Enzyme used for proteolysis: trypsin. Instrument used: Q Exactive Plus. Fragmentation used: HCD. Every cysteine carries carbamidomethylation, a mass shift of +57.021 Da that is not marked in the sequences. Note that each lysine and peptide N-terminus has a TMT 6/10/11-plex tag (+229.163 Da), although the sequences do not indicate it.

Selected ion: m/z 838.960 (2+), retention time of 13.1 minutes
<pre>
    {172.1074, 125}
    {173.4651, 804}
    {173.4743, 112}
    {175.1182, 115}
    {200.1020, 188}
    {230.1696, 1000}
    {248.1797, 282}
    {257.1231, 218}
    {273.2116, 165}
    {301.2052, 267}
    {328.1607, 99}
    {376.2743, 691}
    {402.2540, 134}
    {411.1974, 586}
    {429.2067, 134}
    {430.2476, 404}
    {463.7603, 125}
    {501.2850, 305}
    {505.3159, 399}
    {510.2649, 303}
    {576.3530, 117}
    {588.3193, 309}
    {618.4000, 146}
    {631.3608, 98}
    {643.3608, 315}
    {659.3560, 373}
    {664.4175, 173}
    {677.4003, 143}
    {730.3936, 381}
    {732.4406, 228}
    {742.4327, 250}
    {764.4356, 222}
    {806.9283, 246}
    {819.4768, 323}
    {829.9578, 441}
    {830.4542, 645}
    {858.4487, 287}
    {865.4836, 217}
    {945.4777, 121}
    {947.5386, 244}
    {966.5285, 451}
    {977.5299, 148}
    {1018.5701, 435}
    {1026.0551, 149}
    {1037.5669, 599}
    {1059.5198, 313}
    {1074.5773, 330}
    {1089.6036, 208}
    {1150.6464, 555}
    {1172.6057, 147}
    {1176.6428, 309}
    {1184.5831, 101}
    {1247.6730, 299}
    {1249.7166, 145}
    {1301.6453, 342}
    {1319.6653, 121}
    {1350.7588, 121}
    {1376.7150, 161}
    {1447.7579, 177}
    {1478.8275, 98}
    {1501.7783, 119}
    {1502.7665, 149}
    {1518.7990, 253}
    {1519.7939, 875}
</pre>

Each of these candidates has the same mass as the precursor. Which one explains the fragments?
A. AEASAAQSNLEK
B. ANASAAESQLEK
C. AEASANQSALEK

A, which is AEASAAQSNLEK. Count the b and y ions that match: 22 for A, 8 for B and 16 for C.

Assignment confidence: 99%
Fragment ions: 172.11 = internal-AQ-CO, 200.10 = internal-AQ, 230.17 = intact tag, 273.21 = a1, 301.21 = b1, 376.27 = y1, 402.25 = a2, 430.25 = b2, 501.29 = b3, 505.32 = y2, 588.32 = b4, 618.40 = y3, 631.36 = a5, 659.36 = b5, 730.39 = b6, 732.44 = y4, 819.48 = y5, 829.96 = prec-H2O++, 830.45 = prec-NH3++, 858.45 = b7, 945.48 = b8, 947.54 = y6, 1018.57 = y7, 1059.52 = b9, 1089.60 = y8, 1172.61 = b10, 1176.64 = y9, 1247.67 = y10, 1301.65 = b11, 1376.72 = y11